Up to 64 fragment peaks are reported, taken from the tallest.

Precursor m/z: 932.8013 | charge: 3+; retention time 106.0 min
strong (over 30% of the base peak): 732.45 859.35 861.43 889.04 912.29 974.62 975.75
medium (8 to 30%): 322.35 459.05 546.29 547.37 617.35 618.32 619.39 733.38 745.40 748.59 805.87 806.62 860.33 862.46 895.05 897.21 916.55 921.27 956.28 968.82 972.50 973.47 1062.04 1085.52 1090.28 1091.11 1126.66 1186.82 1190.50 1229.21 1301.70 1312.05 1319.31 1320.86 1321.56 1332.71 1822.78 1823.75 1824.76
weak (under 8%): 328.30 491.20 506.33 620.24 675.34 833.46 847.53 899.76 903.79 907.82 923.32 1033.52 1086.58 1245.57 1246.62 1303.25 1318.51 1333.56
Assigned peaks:
mz,ion
322.35,y2
506.33,b2
546.29,y4
547.37,y4 isotope
617.35,y5
618.32,y5 isotope
619.39,b3
620.24,b3 isotope
732.45,b4
733.38,b4 isotope
745.40,y6
748.59,y12++
805.87,y13++
833.46,a5
847.53,b12-H2O++
859.35,y7
860.33,y7 isotope
861.43,b5
862.46,b5 isotope
912.29,y15++
972.50,y8
973.47,y8 isotope
974.62,b6
975.75,b6 isotope
1085.52,y9
1086.58,y9 isotope
1186.82,b8
1229.21,b19-H2O++
1245.57,y10
1301.70,b9
1312.05,b20++
1332.71,y11
1333.56,y11 isotope
1822.78,y15
1823.75,y15 isotope
Proposed sequence: [TMTpro]-NSLIELPDDYSC[Carbamidomethyl]LLNQASHFR
P(correct): 0.99
Modifications: a TMTpro tag on the N-terminus and carbamidomethylation on C12; Theoretical neutral mass: 2795.3873 Da; Error: -1.9 ppm; Matched intensity: 70%; Bonds covered: 17 of 20; Source protein: E3 ubiquitin-protein ligase UBR1 (UBR1, Q8IWV7); Location: 1592-1612; Taxon: Homo sapiens; Neutral mass: 2795.382 Da; Order taken from the database: N1-S2, P7-D8, S18-H19

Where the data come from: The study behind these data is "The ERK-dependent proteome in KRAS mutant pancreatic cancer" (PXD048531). Species: Homo sapiens. The study maps ERK-dependent protein and phosphosite changes in KRAS mutant pancreatic cancer cell lines treated with the selective ERK1/2 inhibitor SCH772984 or DMSO for 1 and 24 h. Each cell line forms one TMTpro 16-plex set (quadruplicates per condition and time), fractionated by high-pH reversed phase and analysed for global proteome and Fe-NTA/TiO2-enriched phosphoproteome. Recorded for this sample: material: cultured cells; health: pancreatic ductal adenocarcinoma (KRAS mutant); extract: total peptides (global proteome); multiplexed conditions: SCH772984 1 uM vs vehicle (DMSO), 1 h and 24 h; fraction: 8. Digestion was done with trypsin. The mass spectrometer used was Orbitrap Fusion Lumos, with CID as the fragmentation method. Fragment masses are of low resolution, good to about 0.5 m/z.